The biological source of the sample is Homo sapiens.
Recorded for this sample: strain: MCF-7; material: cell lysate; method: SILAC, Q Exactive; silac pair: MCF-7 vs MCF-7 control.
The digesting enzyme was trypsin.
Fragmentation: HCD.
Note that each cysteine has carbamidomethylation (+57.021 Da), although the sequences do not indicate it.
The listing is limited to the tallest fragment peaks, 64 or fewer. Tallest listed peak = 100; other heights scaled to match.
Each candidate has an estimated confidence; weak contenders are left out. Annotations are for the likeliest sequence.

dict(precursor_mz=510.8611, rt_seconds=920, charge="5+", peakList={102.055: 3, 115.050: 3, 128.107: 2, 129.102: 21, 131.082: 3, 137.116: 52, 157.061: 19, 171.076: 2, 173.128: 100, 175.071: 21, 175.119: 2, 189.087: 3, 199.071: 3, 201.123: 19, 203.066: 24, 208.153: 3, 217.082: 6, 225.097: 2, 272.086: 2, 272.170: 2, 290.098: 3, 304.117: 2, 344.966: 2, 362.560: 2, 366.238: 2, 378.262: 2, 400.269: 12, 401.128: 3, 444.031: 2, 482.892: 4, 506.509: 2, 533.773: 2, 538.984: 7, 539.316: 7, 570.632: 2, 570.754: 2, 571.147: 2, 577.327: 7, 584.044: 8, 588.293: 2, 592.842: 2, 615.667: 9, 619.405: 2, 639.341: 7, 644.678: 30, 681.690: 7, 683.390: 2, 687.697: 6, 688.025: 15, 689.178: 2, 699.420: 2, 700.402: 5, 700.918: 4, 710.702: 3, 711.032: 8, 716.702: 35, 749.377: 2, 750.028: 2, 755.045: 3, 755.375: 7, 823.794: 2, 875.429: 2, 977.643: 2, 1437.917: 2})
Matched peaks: 102.055 = imm. E; 173.128 = a2; 175.071 = int SD-CO; 175.119 = y1; 189.087 = int SE-CO; 199.071 = int SE-H2O; 201.123 = b2; 203.066 = int SD; 217.082 = int SE; 272.086 = int SDS-H2O; 272.170 = y2; 290.098 = int SDS; 400.269 = y3; 538.984 = y14³⁺; 539.316 = y14³⁺ M+1; 577.327 = y15³⁺; 592.842 = y10²⁺; 615.667 = y16³⁺; 644.678 = y17³⁺; 687.697 = y18³⁺; 700.402 = y12²⁺; 716.702 = y19³⁺; 755.045 = y20³⁺; 755.375 = y7-NH3
Interpretation: SLSDSESDDSKSKKKRDAADKPR - 99%
Mods: none
Monoisotopic mass: 2549.2681 Da
Precursor error: +0.4 ppm
Explained intensity: 61%
Cleavages seen: 13 of 22
Source protein: Chromobox protein homolog 3 (CBX3, Q13185)
Protein positions: 93-115
Taxon: Homo sapiens